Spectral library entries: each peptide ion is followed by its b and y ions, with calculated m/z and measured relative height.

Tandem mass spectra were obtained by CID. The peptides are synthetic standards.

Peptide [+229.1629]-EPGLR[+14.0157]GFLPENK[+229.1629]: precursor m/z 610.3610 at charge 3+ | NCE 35
1316.79 <2> [y9+]
1113.66 <4> [b8+]
1033.59 <6> [y7+]
1000.58 <1> [b7+]
976.57 <2> [y6+]
829.50 <11> [y5+]
735.94 <100> [y11++]
727.40 <16> [b11++]
716.41 <51> [y4+]
687.41 <1> [y10++]
670.38 <20> [b10++]
658.90 <2> [y9++]
626.37 <9> [b4+]
619.36 <5> [y3+]
602.36 <1> [y8++]
557.33 <11> [b8++]
513.29 <4> [b3+]
500.79 <5> [b7++]
490.32 <20> [y2+]
427.26 <2> [b6++]
415.25 <2> [y5++]
398.75 <6> [b5++]
376.28 <6> [y1+]
359.21 <27> [b1+]
358.71 <10> [y4++]
188.64 <1> [y1++]

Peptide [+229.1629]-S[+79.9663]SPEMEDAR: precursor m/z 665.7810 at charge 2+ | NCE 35
1156.44 <6> [b8+]
1085.41 <100> [b7+]
970.38 <11> [b6+]
934.39 <38> [y8+]
847.36 <29> [y7+]
841.34 <5> [b5+]
750.31 <4> [y6+]
710.30 <14> [b4+]
621.27 <24> [y5+]
581.25 <6> [b3+]
490.23 <5> [y4+]
484.20 <5> [b2+]
467.70 <3> [y8++]
424.18 <1> [y7++]
397.17 <16> [b1+]
361.18 <10> [y3+]
246.16 <90> [y2+]
245.62 <1> [y4++]

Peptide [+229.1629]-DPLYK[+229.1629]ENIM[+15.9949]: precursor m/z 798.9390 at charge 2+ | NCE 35
1318.74 <2> [b7+]
1252.68 <56> [y8+]
1204.70 <4> [b6+]
1075.66 <4> [b5+]
1042.54 <7> [y6+]
879.48 <9> [y5+]
718.40 <10> [b4+]
716.42 <100> [b8++]
659.87 <44> [b7++]
626.84 <9> [y8++]
602.85 <23> [b6++]
555.33 <7> [b3+]
538.33 <12> [b5++]
442.25 <2> [b2+]
345.20 <66> [b1+]

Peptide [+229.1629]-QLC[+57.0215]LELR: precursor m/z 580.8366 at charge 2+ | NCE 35
986.55 <14> [b6+]
873.47 <100> [b5+]
803.44 <17> [y6+]
744.43 <15> [b4+]
690.36 <6> [y5+]
631.34 <13> [b3+]
530.33 <4> [y4+]
471.31 <8> [b2+]
417.25 <2> [y3+]
402.23 <4> [y6++]
358.23 <13> [b1+]
288.20 <61> [y2+]
175.12 <5> [y1+]

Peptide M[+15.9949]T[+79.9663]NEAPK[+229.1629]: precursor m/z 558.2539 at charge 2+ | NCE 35
787.45 <4> [y5+]
740.23 <2> [b6+]
673.41 <7> [y4+]
643.18 <39> [b5+]
572.14 <18> [b4+]
544.37 <34> [y3+]
484.74 <2> [y6++]
473.33 <100> [y2+]
443.10 <4> [b3+]
376.28 <9> [y1+]
329.06 <6> [b2+]